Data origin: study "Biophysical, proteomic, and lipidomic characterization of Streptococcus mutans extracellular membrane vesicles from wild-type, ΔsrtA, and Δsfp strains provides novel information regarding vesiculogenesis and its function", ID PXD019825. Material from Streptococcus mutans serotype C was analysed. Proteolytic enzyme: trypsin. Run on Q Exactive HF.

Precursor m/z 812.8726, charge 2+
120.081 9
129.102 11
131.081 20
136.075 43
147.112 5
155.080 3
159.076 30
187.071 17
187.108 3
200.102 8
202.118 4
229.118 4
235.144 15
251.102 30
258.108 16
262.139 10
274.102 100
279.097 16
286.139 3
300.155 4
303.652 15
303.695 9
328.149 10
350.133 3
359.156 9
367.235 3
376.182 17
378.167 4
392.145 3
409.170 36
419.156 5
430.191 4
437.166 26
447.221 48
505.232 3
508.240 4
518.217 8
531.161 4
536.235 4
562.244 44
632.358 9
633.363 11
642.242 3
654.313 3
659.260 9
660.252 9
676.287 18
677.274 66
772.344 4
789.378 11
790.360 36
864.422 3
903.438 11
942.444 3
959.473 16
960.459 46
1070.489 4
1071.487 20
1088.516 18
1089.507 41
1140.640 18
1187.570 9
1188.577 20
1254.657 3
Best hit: SADYVEGLIN(deam)DANDK
Chance of being right: 99%
Molecular formula: C68H105N17O29; Theoretical neutral mass: 1623.7264 Da; Share of listed intensity explained: 77%; Backbone bonds with an ion: 13 of 14; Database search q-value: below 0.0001; Species: Streptococcus mutans; Measured neutral mass: 1623.731 Da
Identified fragments: 147.11 is y1, 262.14 is y2, 376.18 is y3, 447.22 is y4, 562.24 is y5, 677.27 is y6, 790.36 is y7, 903.44 is y8, 960.46 is y9, 1089.51 is y10, 1188.58 is y11, 159.08 is b2, 274.10 is b3, 437.17 is b4, 536.24 is b5, 129.10 is y1-H2O, 359.16 is y3-NH3, 430.19 is y4-NH3, 659.26 is y6-H2O, 660.25 is y6-NH3, 772.34 is y7-H2O, 942.44 is y9-H2O, 1071.49 is y10-H2O, 419.16 is b4-H2O, 518.22 is b5-H2O, 131.08 is a2, 409.17 is a4, 508.24 is a5, 187.07 is internal-AD, 229.12 is internal-VE, 251.10 is internal-DY-CO, 279.10 is internal-DY, 286.14 is internal-VEG, 300.16 is internal-EGL, 350.13 is internal-ADY, 378.17 is internal-DYV, 136.08 is imm. Y